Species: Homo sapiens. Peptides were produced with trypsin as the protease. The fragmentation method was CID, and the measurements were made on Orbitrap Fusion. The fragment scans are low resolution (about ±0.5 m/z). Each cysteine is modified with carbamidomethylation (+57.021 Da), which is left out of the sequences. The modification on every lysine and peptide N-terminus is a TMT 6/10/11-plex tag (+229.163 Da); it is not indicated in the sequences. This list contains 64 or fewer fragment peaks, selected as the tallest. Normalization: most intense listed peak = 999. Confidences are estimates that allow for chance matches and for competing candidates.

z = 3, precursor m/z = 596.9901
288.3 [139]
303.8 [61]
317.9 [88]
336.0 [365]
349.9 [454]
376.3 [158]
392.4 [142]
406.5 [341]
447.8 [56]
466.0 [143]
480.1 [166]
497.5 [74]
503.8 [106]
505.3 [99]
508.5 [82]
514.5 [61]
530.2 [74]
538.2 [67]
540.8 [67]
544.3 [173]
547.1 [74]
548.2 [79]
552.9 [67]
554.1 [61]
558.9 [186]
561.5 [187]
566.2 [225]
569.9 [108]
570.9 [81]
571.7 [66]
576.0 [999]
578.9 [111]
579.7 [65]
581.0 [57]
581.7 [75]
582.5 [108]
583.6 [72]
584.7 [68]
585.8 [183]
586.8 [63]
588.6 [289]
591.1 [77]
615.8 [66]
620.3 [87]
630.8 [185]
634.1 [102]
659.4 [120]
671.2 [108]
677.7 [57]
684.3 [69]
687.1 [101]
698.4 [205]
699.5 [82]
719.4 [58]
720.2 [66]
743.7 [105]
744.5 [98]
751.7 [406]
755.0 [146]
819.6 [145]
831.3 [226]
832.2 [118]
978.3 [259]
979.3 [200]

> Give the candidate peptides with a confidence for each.
1) LM(+15.99)AHLFGDELEIR: confident

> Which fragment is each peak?
288.3: y2; 349.9: b4²⁺; 406.5: b5²⁺; 480.1: b6²⁺; 508.5: b7²⁺; 530.2: y4; 561.5: b3; 566.2: b8²⁺; 630.8: b9²⁺; 659.4: y5; 687.1: b10²⁺; 698.4: b4; 699.5: b4+i; 751.7: b11²⁺; 831.3: y7; 832.2: y7+i

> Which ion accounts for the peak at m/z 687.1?
m/z 687.1 is labelled b10²⁺, which refers to the first 10 residues (LMAHLFGDEL), charge 2+.

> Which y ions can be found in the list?
y2, y4, y5 and y7.